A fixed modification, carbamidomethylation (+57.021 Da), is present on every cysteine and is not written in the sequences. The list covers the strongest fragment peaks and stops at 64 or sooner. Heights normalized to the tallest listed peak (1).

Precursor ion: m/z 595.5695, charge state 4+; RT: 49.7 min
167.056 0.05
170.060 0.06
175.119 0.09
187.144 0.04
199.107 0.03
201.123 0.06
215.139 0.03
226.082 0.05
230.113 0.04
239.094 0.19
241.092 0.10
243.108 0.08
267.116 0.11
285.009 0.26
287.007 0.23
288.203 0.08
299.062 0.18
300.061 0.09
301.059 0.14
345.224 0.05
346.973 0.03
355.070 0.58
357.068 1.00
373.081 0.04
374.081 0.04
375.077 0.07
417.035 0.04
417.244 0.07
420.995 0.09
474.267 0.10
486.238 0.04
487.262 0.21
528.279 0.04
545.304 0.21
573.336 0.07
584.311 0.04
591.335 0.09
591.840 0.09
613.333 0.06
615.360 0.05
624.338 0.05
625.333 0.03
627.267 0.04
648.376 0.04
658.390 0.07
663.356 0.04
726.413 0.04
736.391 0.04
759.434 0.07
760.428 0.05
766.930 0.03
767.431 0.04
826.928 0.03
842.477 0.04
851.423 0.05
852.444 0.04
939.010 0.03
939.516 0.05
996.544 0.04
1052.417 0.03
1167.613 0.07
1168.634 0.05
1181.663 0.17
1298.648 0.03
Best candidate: WSTQASSVTHLPIENLKPNTR (0.90)
Molecular formula: C104H167N31O33
Matched intensity: 15%
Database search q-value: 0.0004
Protein match: Fibronectin type III domain-containing protein 1 (FNDC1, Q4ZHG4)
Protein positions: 1705-1725
Observed mass: 2378.249 Da
Order not shown by the fragments: W1-Q4, A5-V8, T9-L11, P12-E14, N15-L16, P18-T20
Ions assigned: 175.12 [y1], 487.26 [y4], 615.36 [y5], 842.48 [y7], 1181.66 [y10], 591.34 [y10^2], 766.93 [y13^2], 939.01 [y17^2], 591.84 [y10^2 13C], 767.43 [y13^2 13C], 939.52 [y17^2 13C]

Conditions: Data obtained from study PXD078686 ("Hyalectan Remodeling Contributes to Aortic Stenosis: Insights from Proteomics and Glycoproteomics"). The origin of the sample is Homo sapiens. Human aortic valve leaflets from heart transplant donors (controls) and from patients with calcific aortic valve disease, the latter split into noncalcified and calcified regions, were profiled by extracellular matrix proteomics to study hyalectan remodelling. This dataset holds the guanidine hydrochloride (core matrisome) extracts. Recorded for this sample: material: aortic valve leaflet; extract: 4 M guanidine hydrochloride extract (core matrisome), deglycosylated. The protease here was trypsin. Fragmentation was carried out by HCD, with Q Exactive HF as the instrument.